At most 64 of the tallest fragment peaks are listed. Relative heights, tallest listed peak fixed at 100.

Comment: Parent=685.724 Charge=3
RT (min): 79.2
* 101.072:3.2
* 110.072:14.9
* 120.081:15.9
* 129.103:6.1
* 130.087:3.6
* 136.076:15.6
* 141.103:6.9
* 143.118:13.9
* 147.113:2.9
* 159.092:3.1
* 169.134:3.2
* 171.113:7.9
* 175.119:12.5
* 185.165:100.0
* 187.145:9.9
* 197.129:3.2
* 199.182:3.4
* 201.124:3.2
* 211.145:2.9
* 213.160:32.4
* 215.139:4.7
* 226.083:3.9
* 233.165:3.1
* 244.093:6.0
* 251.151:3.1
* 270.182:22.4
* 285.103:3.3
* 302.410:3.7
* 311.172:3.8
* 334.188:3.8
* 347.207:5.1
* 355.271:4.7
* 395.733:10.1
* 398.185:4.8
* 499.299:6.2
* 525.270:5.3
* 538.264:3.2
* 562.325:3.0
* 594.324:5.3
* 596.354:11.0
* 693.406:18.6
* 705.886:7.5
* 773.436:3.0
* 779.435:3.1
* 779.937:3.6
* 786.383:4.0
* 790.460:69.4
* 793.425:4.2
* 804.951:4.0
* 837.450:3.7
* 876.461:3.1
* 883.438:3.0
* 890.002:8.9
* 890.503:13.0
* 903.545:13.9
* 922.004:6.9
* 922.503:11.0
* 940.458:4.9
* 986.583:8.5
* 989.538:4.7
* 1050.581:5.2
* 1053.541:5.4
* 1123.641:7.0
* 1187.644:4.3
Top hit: LVGLDGTVIHM[Oxidation]LPPPPVQR
Assignment confidence: 0.90
Modified residues: oxidation on M11
Formula: C93H155N25O25S
Explained intensity: 74%
Backbone bonds with an ion: 11 of 18
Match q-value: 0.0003
Taxon: Homo sapiens
Measured neutral mass: 2054.150 Da
Ion assignments: 185.165: a2; 790.460: y7; 213.160: b2; 270.182: b3; 693.406: y6; 110.072: immonium H; 143.118: internal GL-CO; 903.545: y8; 890.503: y17-CH4SO++ isotope; 175.119: y1; 596.354: y5; 922.503: y17++ isotope; 395.733: y7++; 890.002: y17-CH4SO++; 986.583: y9-CH4SO; 171.113: internal GL; 1123.641: y10-CH4SO; 922.004: y17++; 499.299: y4; 594.324: y10++; 1050.581: y9; 347.207: y6++; 398.185: internal IHM[Oxidation]; 1187.644: y10; 779.937: y14++ isotope; 285.103: internal HM[Oxidation]; 169.134: internal PV-CO; 201.124: internal TV; 197.129: internal PV; 101.072: immonium Q; 779.435: y14++; 251.151: internal IH; 773.436: y7-NH3; 562.325: y10-CH4SO++; 211.145: internal LP

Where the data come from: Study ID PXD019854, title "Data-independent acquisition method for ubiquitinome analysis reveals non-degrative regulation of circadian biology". This one is from Homo sapiens. Experimental condition: strain: U2OS; material: cells; treatment: MG132 (proteasome inhibitor); dose: 10 µM; time: 4 h; medium: DMEM with 10% fetal bovine serum; extract: diGly (K-ε-GG) antibody enrichment; fraction: pool P2. Digestion: trypsin. How were the spectra acquired? On Q Exactive, using HCD.